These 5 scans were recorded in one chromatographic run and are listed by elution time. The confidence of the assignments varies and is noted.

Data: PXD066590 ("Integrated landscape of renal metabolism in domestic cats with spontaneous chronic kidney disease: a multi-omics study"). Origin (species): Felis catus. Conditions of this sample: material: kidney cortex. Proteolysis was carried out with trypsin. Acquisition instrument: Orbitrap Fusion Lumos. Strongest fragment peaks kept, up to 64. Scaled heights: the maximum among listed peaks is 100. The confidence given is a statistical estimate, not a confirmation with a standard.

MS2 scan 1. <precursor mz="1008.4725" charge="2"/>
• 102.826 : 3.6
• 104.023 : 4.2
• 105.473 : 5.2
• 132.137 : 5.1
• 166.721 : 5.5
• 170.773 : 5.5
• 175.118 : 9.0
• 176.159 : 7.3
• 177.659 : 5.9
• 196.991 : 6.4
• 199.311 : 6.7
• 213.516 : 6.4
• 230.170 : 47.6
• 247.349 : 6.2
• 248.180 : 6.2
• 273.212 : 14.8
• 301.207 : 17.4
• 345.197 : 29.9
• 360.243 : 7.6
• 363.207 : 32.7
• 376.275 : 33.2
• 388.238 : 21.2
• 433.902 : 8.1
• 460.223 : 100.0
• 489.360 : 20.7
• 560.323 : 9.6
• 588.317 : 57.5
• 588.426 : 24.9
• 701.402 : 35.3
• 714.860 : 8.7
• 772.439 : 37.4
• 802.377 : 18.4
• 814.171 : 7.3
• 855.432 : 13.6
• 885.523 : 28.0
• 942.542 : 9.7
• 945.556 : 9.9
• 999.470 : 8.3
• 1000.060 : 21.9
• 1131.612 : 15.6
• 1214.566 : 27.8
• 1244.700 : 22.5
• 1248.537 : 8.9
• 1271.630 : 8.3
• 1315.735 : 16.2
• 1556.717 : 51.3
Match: [TMT6plex]-DN[Deamidated]GGLDTEESYPYLGR (fair)
Annotation:
• 102.826 : 3.6 unassigned
• 104.023 : 4.2 unassigned
• 105.473 : 5.2 unassigned
• 132.137 : 5.1 unassigned
• 166.721 : 5.5 unassigned
• 170.773 : 5.5 unassigned
• 175.118 : 9.0 y1+
• 176.159 : 7.3 unassigned
• 177.659 : 5.9 unassigned
• 196.991 : 6.4 unassigned
• 199.311 : 6.7 unassigned
• 213.516 : 6.4 unassigned
• 230.170 : 47.6 intact tag
• 247.349 : 6.2 unassigned
• 248.180 : 6.2 unassigned
• 273.212 : 14.8 unassigned
• 301.207 : 17.4 unassigned
• 345.197 : 29.9 b1+
• 360.243 : 7.6 unassigned
• 363.207 : 32.7 unassigned
• 376.275 : 33.2 unassigned
• 388.238 : 21.2 unassigned
• 433.902 : 8.1 unassigned
• 460.223 : 100.0 b2+
• 489.360 : 20.7 unassigned
• 560.323 : 9.6 unassigned
• 588.317 : 57.5 y5-NH3+
• 588.426 : 24.9 unassigned
• 701.402 : 35.3 unassigned
• 714.860 : 8.7 unassigned
• 772.439 : 37.4 unassigned
• 802.377 : 18.4 b6+
• 814.171 : 7.3 unassigned
• 855.432 : 13.6 y7+
• 885.523 : 28.0 unassigned
• 942.542 : 9.7 unassigned
• 945.556 : 9.9 unassigned
• 999.470 : 8.3 precursor-H2O++
• 1000.060 : 21.9 unassigned
• 1131.612 : 15.6 unassigned
• 1214.566 : 27.8 y10+
• 1244.700 : 22.5 unassigned
• 1248.537 : 8.9 b10+
• 1271.630 : 8.3 unassigned
• 1315.735 : 16.2 unassigned
• 1556.717 : 51.3 y14+

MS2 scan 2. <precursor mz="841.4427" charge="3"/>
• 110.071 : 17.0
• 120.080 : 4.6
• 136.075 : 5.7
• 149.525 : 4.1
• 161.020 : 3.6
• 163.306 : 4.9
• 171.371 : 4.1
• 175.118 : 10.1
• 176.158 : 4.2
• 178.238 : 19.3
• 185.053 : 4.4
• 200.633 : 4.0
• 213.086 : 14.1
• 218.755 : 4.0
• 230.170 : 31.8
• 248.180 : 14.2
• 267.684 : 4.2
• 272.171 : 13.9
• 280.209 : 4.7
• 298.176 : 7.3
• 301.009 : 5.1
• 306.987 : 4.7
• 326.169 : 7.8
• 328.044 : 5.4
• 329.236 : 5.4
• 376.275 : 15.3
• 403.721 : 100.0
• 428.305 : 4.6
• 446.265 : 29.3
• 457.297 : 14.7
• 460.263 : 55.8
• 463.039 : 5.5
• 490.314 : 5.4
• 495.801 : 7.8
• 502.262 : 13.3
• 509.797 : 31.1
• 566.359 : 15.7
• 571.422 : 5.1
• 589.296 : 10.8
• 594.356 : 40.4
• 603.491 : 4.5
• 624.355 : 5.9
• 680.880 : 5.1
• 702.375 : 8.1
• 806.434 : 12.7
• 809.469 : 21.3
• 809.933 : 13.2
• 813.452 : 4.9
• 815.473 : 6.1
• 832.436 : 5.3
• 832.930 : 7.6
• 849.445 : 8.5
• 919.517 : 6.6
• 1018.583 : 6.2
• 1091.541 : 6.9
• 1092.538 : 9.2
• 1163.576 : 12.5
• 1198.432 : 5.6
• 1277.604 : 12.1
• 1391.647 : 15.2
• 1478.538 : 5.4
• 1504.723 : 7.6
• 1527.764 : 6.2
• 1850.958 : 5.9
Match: [TMT6plex]-VAGHPDIVINNAAGN[Deamidated]FISPTER (fair) or [TMT6plex]-VAGHPDIVINN[Deamidated]AAGNFISPTER (speculative)
The site of the modification is ambiguous.
Protein's organism: Felis catus
Annotation under the best match:
• 110.071 : 17.0 immonium H
• 120.080 : 4.6 immonium F
• 136.075 : 5.7 unassigned
• 149.525 : 4.1 unassigned
• 161.020 : 3.6 unassigned
• 163.306 : 4.9 unassigned
• 171.371 : 4.1 unassigned
• 175.118 : 10.1 y1+
• 176.158 : 4.2 unassigned
• 178.238 : 19.3 unassigned
• 185.053 : 4.4 unassigned
• 200.633 : 4.0 unassigned
• 213.086 : 14.1 int(PD)
• 218.755 : 4.0 unassigned
• 230.170 : 31.8 intact tag
• 248.180 : 14.2 unassigned
• 267.684 : 4.2 unassigned
• 272.171 : 13.9 unassigned
• 280.209 : 4.7 unassigned
• 298.176 : 7.3 int(ISP)
• 301.009 : 5.1 unassigned
• 306.987 : 4.7 unassigned
• 326.169 : 7.8 int(PDI)
• 328.044 : 5.4 unassigned
• 329.236 : 5.4 b1+
• 376.275 : 15.3 unassigned
• 403.721 : 100.0 b6++
• 428.305 : 4.6 unassigned
• 446.265 : 29.3 unassigned
• 457.297 : 14.7 b3+
• 460.263 : 55.8 b7++
• 463.039 : 5.5 unassigned
• 490.314 : 5.4 unassigned
• 495.801 : 7.8 unassigned
• 502.262 : 13.3 y4+
• 509.797 : 31.1 b8++
• 566.359 : 15.7 a4+
• 571.422 : 5.1 unassigned
• 589.296 : 10.8 y5+
• 594.356 : 40.4 b4+
• 603.491 : 4.5 unassigned
• 624.355 : 5.9 unassigned
• 680.880 : 5.1 unassigned
• 702.375 : 8.1 y6+
• 806.434 : 12.7 b6+
• 809.469 : 21.3 unassigned
• 809.933 : 13.2 unassigned
• 813.452 : 4.9 unassigned
• 815.473 : 6.1 unassigned
• 832.436 : 5.3 unassigned
• 832.930 : 7.6 unassigned
• 849.445 : 8.5 y7+
• 919.517 : 6.6 b7+
• 1018.583 : 6.2 b8+
• 1091.541 : 6.9 unassigned
• 1092.538 : 9.2 y10+
• 1163.576 : 12.5 y11+
• 1198.432 : 5.6 unassigned
• 1277.604 : 12.1 y12+
• 1391.647 : 15.2 y13+
• 1478.538 : 5.4 unassigned
• 1504.723 : 7.6 y14+
• 1527.764 : 6.2 unassigned
• 1850.958 : 5.9 unassigned

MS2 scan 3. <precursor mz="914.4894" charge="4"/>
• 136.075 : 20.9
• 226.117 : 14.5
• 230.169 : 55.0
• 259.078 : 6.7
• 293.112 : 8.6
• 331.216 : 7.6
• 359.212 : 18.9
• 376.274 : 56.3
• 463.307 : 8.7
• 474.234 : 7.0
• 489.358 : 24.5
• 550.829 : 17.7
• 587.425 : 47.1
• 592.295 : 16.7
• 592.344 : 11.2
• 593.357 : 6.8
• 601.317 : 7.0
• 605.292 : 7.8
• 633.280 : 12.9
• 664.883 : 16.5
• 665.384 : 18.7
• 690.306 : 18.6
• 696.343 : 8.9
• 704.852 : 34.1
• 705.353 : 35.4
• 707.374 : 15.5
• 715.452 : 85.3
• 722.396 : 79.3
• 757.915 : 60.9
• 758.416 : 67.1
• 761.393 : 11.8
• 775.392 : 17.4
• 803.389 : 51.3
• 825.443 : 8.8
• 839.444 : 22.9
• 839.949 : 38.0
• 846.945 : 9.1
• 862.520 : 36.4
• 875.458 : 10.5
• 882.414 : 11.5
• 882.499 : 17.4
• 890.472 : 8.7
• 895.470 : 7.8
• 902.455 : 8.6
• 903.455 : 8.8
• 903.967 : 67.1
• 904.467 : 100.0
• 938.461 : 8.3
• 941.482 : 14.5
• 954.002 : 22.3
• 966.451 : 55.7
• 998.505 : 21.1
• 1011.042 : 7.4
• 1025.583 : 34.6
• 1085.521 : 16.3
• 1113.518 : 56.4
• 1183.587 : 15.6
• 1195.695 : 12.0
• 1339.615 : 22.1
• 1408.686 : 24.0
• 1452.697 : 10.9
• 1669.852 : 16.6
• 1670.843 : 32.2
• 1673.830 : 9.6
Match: [TMT6plex]-K[TMT6plex]PPTMSIDDAYEVLNLPQGQGPHDESK[TMT6plex] picked at isotope +1 (fair) or [TMT6plex]-K[TMT6plex]PPTMSIDDAYEVLN[Deamidated]LPQGQGPHDESK[TMT6plex] (speculative)
A deamidated peptide is hard to tell from a heavier isotope of the unmodified one.
Protein's organism: Felis catus
Annotation under the best match:
• 136.075 : 20.9 immonium Y
• 226.117 : 14.5 unassigned
• 230.169 : 55.0 intact tag
• 259.078 : 6.7 unassigned
• 293.112 : 8.6 unassigned
• 331.216 : 7.6 unassigned
• 359.212 : 18.9 unassigned
• 376.274 : 56.3 y1+
• 463.307 : 8.7 y2+
• 474.234 : 7.0 unassigned
• 489.358 : 24.5 unassigned
• 550.829 : 17.7 b6++
• 587.425 : 47.1 b1+
• 592.295 : 16.7 y9++
• 592.344 : 11.2 y3+
• 593.357 : 6.8 unassigned
• 601.317 : 7.0 unassigned
• 605.292 : 7.8 unassigned
• 633.280 : 12.9 unassigned
• 664.883 : 16.5 b8++
• 665.384 : 18.7 b8++ iso1
• 690.306 : 18.6 unassigned
• 696.343 : 8.9 y11-NH3++
• 704.852 : 34.1 y11++
• 705.353 : 35.4 y11++ iso1
• 707.374 : 15.5 y4+
• 715.452 : 85.3 unassigned
• 722.396 : 79.3 b9++
• 757.915 : 60.9 b10++
• 758.416 : 67.1 b10++ iso1
• 761.393 : 11.8 y12++
• 775.392 : 17.4 unassigned
• 803.389 : 51.3 unassigned
• 825.443 : 8.8 unassigned
• 839.444 : 22.9 b11++
• 839.949 : 38.0 b11++ iso1
• 846.945 : 9.1 unassigned
• 862.520 : 36.4 unassigned
• 875.458 : 10.5 unassigned
• 882.414 : 11.5 unassigned
• 882.499 : 17.4 unassigned
• 890.472 : 8.7 unassigned
• 895.470 : 7.8 unassigned
• 902.455 : 8.6 unassigned
• 903.455 : 8.8 unassigned
• 903.967 : 67.1 b12++
• 904.467 : 100.0 b12++ iso1
• 938.461 : 8.3 unassigned
• 941.482 : 14.5 y6+
• 954.002 : 22.3 unassigned
• 966.451 : 55.7 unassigned
• 998.505 : 21.1 y7+
• 1011.042 : 7.4 unassigned
• 1025.583 : 34.6 unassigned
• 1085.521 : 16.3 unassigned
• 1113.518 : 56.4 unassigned
• 1183.587 : 15.6 y9+
• 1195.695 : 12.0 unassigned
• 1339.615 : 22.1 unassigned
• 1408.686 : 24.0 y11+
• 1452.697 : 10.9 unassigned
• 1669.852 : 16.6 unassigned
• 1670.843 : 32.2 unassigned
• 1673.830 : 9.6 unassigned

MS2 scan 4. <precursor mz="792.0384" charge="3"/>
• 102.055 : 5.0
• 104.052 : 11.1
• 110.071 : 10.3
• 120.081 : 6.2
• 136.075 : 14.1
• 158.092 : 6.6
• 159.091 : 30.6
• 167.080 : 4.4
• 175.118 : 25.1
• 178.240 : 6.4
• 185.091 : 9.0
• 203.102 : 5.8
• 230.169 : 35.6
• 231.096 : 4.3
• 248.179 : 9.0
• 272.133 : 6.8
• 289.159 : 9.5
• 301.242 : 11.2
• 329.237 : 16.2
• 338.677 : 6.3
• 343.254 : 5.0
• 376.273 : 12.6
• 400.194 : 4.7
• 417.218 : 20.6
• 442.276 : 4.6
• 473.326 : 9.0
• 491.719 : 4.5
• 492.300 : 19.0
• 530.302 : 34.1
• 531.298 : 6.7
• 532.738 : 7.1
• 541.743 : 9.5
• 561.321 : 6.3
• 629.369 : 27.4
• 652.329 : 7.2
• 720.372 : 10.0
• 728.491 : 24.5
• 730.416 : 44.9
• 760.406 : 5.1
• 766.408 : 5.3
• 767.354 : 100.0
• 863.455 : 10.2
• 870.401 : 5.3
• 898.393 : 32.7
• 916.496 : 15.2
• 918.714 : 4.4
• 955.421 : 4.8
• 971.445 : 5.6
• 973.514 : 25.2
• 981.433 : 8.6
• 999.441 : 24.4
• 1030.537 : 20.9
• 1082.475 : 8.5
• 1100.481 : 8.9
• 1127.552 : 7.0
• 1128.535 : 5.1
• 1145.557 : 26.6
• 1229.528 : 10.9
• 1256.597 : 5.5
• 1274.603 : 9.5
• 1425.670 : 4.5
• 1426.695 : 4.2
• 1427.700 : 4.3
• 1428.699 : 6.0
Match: [TMT6plex]-VYC[Carbamidomethyl]DMTTEN[Deamidated]GGWTVIQNR (good)
Precursor error: +0.1 ppm
Protein's organism: Felis catus
Residues whose order the peaks leave open: none
Annotation:
• 102.055 : 5.0 immonium E
• 104.052 : 11.1 immonium M
• 110.071 : 10.3 unassigned
• 120.081 : 6.2 unassigned
• 136.075 : 14.1 immonium Y
• 158.092 : 6.6 y1-NH3+
• 159.091 : 30.6 immonium W
• 167.080 : 4.4 unassigned
• 175.118 : 25.1 y1+
• 178.240 : 6.4 unassigned
• 185.091 : 9.0 int(TT-H2O)
• 203.102 : 5.8 int(TT)
• 230.169 : 35.6 intact tag
• 231.096 : 4.3 int(TE)
• 248.179 : 9.0 unassigned
• 272.133 : 6.8 y2-NH3+
• 289.159 : 9.5 y2+
• 301.242 : 11.2 a1+
• 329.237 : 16.2 b1+
• 338.677 : 6.3 unassigned
• 343.254 : 5.0 unassigned
• 376.273 : 12.6 unassigned
• 400.194 : 4.7 y3-NH3+
• 417.218 : 20.6 y3+
• 442.276 : 4.6 unassigned
• 473.326 : 9.0 unassigned
• 491.719 : 4.5 unassigned
• 492.300 : 19.0 b2+
• 530.302 : 34.1 y4+
• 531.298 : 6.7 unassigned
• 532.738 : 7.1 unassigned
• 541.743 : 9.5 unassigned
• 561.321 : 6.3 unassigned
• 629.369 : 27.4 y5+
• 652.329 : 7.2 b3+
• 720.372 : 10.0 unassigned
• 728.491 : 24.5 unassigned
• 730.416 : 44.9 y6+
• 760.406 : 5.1 unassigned
• 766.408 : 5.3 unassigned
• 767.354 : 100.0 b4+
• 863.455 : 10.2 unassigned
• 870.401 : 5.3 a5+
• 898.393 : 32.7 b5+
• 916.496 : 15.2 y7+
• 918.714 : 4.4 unassigned
• 955.421 : 4.8 unassigned
• 971.445 : 5.6 a6+
• 973.514 : 25.2 y8+
• 981.433 : 8.6 b6-H2O+
• 999.441 : 24.4 b6+
• 1030.537 : 20.9 y9+
• 1082.475 : 8.5 b7-H2O+
• 1100.481 : 8.9 b7+
• 1127.552 : 7.0 y10-H2O+
• 1128.535 : 5.1 y10-NH3+
• 1145.557 : 26.6 y10+
• 1229.528 : 10.9 b8+
• 1256.597 : 5.5 y11-H2O+
• 1274.603 : 9.5 y11+
• 1425.670 : 4.5 unassigned
• 1426.695 : 4.2 unassigned
• 1427.700 : 4.3 unassigned
• 1428.699 : 6.0 unassigned

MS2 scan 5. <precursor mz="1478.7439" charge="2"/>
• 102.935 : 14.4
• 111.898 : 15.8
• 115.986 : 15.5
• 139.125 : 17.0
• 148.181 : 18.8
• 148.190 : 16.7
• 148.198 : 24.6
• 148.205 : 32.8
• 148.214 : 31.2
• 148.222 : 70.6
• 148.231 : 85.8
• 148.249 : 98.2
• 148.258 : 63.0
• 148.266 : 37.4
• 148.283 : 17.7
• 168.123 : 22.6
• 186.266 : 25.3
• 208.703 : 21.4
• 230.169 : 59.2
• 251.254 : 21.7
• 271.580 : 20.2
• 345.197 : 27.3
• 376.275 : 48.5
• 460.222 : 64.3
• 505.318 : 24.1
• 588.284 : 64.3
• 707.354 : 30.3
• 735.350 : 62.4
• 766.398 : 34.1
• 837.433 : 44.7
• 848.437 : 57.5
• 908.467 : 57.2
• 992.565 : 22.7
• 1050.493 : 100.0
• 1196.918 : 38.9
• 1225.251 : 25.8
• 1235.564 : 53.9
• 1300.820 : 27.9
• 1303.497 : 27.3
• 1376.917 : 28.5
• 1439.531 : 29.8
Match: [TMT6plex]-DDQFLSDGQLLPDNFIAAC[Carbamidomethyl]TEK[TMT6plex] picked at isotope +1 (firm)
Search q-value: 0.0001
Protein's organism: Felis catus
Residues whose order the peaks leave open: S6-D7, G8-Q9, L10-I16, C19-T20
Annotation:
• 102.935 : 14.4 unassigned
• 111.898 : 15.8 unassigned
• 115.986 : 15.5 unassigned
• 139.125 : 17.0 unassigned
• 148.181 : 18.8 unassigned
• 148.190 : 16.7 unassigned
• 148.198 : 24.6 unassigned
• 148.205 : 32.8 unassigned
• 148.214 : 31.2 unassigned
• 148.222 : 70.6 unassigned
• 148.231 : 85.8 unassigned
• 148.249 : 98.2 unassigned
• 148.258 : 63.0 unassigned
• 148.266 : 37.4 unassigned
• 148.283 : 17.7 unassigned
• 168.123 : 22.6 unassigned
• 186.266 : 25.3 unassigned
• 208.703 : 21.4 unassigned
• 230.169 : 59.2 intact tag
• 251.254 : 21.7 unassigned
• 271.580 : 20.2 unassigned
• 345.197 : 27.3 b1+
• 376.275 : 48.5 y1+
• 460.222 : 64.3 b2+
• 505.318 : 24.1 y2+
• 588.284 : 64.3 b3+
• 707.354 : 30.3 a4+
• 735.350 : 62.4 b4+
• 766.398 : 34.1 y4+
• 837.433 : 44.7 y5+
• 848.437 : 57.5 b5+
• 908.467 : 57.2 y6+
• 992.565 : 22.7 unassigned
• 1050.493 : 100.0 b7+
• 1196.918 : 38.9 unassigned
• 1225.251 : 25.8 unassigned
• 1235.564 : 53.9 b9+
• 1300.820 : 27.9 unassigned
• 1303.497 : 27.3 unassigned
• 1376.917 : 28.5 unassigned
• 1439.531 : 29.8 unassigned